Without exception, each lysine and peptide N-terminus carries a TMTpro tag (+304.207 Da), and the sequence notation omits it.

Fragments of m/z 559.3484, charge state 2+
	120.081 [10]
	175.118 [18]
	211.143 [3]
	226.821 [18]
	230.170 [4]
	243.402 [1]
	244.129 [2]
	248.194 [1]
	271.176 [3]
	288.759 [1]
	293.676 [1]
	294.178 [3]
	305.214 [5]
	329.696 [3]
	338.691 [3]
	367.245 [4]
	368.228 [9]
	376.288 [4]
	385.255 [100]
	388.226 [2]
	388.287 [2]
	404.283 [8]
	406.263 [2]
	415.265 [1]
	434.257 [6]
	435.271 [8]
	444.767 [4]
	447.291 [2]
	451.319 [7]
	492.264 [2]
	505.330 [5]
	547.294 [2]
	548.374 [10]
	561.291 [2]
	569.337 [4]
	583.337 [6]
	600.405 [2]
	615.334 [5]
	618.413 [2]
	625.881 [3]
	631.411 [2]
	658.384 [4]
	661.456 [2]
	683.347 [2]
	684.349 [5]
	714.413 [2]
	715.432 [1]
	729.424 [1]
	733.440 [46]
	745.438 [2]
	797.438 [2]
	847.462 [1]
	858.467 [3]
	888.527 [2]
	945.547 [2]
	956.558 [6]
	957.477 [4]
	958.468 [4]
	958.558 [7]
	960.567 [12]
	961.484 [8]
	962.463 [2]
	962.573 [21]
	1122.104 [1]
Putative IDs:
1) VTLDPLR | 0.80
2) none of these | 0.20
Precursor neutral mass: 1116.682 Da
Peak annotations:
175.118 → y1
385.255 → y3
714.413 → y6
404.283 → b1
505.330 → b2
618.413 → b3
733.440 → b4
271.176 → y2-NH3
367.245 → y3-H2O
368.228 → y3-NH3
600.405 → b3-H2O
715.432 → b4-H2O
376.288 → a1
211.143 → int. PL
305.214 → intact tag

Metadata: Proteins were proteolysed with trypsin. Acquired on Orbitrap Fusion Lumos.